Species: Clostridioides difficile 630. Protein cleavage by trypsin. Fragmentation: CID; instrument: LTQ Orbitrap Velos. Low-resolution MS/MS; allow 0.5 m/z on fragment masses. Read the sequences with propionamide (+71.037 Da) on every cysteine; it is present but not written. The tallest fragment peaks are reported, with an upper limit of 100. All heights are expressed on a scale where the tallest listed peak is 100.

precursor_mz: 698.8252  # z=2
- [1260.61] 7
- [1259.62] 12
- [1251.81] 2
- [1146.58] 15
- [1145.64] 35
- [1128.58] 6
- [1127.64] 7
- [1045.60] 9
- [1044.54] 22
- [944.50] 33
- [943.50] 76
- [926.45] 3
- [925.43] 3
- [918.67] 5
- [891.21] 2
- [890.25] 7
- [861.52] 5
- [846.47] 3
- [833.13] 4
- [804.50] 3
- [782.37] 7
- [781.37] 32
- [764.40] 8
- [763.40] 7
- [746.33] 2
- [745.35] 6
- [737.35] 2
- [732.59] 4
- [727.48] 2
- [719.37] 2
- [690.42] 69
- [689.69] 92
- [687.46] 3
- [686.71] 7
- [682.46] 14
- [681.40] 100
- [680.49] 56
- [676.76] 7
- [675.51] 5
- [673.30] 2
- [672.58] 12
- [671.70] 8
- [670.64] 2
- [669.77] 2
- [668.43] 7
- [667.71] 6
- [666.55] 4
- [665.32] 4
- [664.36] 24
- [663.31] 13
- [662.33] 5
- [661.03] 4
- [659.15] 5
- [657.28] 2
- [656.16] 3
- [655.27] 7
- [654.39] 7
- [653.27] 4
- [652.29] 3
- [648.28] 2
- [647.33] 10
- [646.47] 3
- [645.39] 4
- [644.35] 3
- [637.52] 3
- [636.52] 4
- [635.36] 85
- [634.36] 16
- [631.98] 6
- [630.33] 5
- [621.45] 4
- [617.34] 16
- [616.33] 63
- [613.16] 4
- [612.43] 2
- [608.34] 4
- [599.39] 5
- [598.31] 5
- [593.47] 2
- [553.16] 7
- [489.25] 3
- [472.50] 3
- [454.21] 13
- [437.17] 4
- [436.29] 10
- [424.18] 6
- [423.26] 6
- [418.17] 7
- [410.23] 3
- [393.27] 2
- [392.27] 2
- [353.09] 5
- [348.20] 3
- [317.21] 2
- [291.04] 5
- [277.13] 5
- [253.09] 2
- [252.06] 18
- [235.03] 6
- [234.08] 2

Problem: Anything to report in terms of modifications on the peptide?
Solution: No.

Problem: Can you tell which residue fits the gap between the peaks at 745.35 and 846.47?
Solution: The gap equals 101.12 and corresponds to threonine (T), which has a residue mass of 101.05.

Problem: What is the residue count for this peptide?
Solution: Length: 14 residues.

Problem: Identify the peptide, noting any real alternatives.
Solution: HNTTPTEPGNSGGK - 0.99

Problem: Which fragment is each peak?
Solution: p-H2O^2 = 689.69 | b6-NH3 = 635.36 | y10 = 943.50 | y7 = 616.33 | y12 = 1145.64 | y10 isotope = 944.50 | b7 = 781.37 | y11 = 1044.54 | b2 = 252.06 | b6-H2O = 634.36 | y7 isotope = 617.34 | y12 isotope = 1146.58 | b4 = 454.21 | y13 = 1259.62 | b4-H2O = 436.29 | y11 isotope = 1045.60 | b7-NH3 = 764.40 | b7-H2O = 763.40 | y12-H2O = 1127.64 | b7 isotope = 782.37 | y13 isotope = 1260.61 | y8 = 745.35 | b2-NH3 = 235.03 | b3 = 353.09 | y7-H2O = 598.31 | b6-NH3 isotope = 636.52 | y10-NH3 = 926.45 | y4 = 348.20 | b6 = 652.29 | y10-H2O = 925.43 | y9 = 846.47 | y8 isotope = 746.33 | b2-H2O = 234.08